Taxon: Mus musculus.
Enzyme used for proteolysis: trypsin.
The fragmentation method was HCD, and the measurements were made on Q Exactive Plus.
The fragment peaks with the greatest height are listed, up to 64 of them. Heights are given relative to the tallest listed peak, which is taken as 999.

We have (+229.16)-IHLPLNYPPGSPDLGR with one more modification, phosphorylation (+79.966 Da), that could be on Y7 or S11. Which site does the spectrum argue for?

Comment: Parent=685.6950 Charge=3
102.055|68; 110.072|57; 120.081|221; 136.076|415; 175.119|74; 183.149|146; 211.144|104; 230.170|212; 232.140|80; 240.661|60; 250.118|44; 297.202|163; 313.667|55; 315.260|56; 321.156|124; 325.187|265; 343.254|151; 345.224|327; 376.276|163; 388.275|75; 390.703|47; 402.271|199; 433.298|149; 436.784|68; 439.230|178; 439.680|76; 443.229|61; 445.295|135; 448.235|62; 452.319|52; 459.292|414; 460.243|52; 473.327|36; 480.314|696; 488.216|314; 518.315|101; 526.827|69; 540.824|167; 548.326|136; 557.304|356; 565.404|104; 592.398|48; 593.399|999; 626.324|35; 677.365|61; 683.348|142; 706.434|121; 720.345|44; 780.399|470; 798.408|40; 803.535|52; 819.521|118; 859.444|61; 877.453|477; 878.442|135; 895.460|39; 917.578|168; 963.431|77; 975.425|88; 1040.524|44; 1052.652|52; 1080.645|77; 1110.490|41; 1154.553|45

With the modification on S11 there is a fit to y9 2+ at 488.216, b7 2+ at 540.824 and y9 at 975.425; with it on Y7 there is not. Assigned site S11: (+229.16)-IHLPLNYPPGS(+79.97)PDLGR.

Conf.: firm, 99%
Fragment ions: 175.119 y1; 232.140 y2; 345.224 y3; 557.304 y5; 975.425 y9; 488.216 y9 2+; 343.254 b1; 480.314 b2; 240.661 b2 2+; 593.399 b3; 297.202 b3 2+; 803.535 b5; 402.271 b5 2+; 917.578 b6; 459.292 b6 2+; 1080.645 b7; 540.824 b7 2+; 798.408 b12 2+; 443.229 y4-NH3; 626.324 y6-H3PO4; 313.667 y6-H3PO4 2+; 683.348 y7-H3PO4; 780.399 y8-H3PO4; 390.703 y8-H3PO4 2+; 877.453 y9-H3PO4; 439.230 y9-H3PO4 2+; 1040.524 y10-H3PO4; 1154.553 y11-H3PO4; 315.260 a1; 452.319 a2; 565.404 a3; 1052.652 a7; 183.149 int LP-CO; 211.144 int LP; 325.187 int PLN; 110.072 immonium H; 136.076 immonium Y; 230.170 cleaved tag